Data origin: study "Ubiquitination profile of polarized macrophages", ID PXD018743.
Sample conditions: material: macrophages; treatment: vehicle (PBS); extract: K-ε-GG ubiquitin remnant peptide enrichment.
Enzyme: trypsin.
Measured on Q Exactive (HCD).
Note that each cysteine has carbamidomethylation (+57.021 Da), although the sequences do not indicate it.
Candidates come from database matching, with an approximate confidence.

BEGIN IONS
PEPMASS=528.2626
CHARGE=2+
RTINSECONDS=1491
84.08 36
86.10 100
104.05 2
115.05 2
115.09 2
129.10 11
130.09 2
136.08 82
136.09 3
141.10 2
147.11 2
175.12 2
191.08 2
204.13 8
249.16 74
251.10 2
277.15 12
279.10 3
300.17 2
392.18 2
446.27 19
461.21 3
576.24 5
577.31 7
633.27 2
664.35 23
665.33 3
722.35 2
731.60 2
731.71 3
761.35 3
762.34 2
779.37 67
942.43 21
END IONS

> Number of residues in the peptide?
8 amino acid residues.

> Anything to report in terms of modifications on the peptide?
Yes, this peptide carries a diglycine remnant of ubiquitin on K6.

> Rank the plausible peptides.
  LYDSMK(gg)GK [99%]

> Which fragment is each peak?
[(86.10, "immonium L/I"), (136.08, "immonium Y"), (249.16, "a2"), (779.37, "y6"), (84.08, "immonium K-NH3"), (664.35, "y5"), (942.43, "y7"), (446.27, "y3"), (277.15, "b2"), (129.10, "y1-H2O"), (204.13, "y2"), (577.31, "y4"), (576.24, "internal DSMK(gg)"), (279.10, "internal YD"), (761.35, "y6-H2O"), (461.21, "b4-H2O"), (392.18, "b3"), (300.17, "internal K(gg)G"), (147.11, "y1"), (762.34, "y6-NH3"), (251.10, "internal YD-CO"), (130.09, "y1-NH3"), (104.05, "immonium M")]